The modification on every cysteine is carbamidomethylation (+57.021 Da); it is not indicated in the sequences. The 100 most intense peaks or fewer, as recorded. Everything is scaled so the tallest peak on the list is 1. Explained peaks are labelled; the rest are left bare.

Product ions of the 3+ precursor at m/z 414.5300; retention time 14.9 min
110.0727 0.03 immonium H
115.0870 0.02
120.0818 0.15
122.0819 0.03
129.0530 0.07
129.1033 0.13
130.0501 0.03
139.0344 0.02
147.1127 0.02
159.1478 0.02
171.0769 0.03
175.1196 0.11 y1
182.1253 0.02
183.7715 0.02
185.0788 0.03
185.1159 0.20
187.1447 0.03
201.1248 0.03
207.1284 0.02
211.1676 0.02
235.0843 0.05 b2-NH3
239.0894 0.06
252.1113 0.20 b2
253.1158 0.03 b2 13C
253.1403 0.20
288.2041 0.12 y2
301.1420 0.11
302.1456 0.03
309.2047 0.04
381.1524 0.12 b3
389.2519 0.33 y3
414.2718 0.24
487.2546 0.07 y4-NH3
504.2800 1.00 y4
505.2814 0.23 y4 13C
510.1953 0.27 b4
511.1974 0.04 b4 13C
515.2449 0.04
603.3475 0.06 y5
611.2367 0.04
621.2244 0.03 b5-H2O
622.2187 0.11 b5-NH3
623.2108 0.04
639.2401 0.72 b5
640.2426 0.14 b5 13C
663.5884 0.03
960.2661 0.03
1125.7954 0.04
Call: NHEEEVN[+0.9840]TLR
Certainty: 0.99
Other candidates: none
Intensity explained: 67%
Cleavages seen: 8 of 9
Source protein: Keratin, type I cuticular Ha4 (KRT34, O76011)
Precursor neutral mass: 1240.568 Da

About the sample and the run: Sampled organism(s): Homo sapiens. Digest: trypsin. The technique used to fragment the peptides was HCD.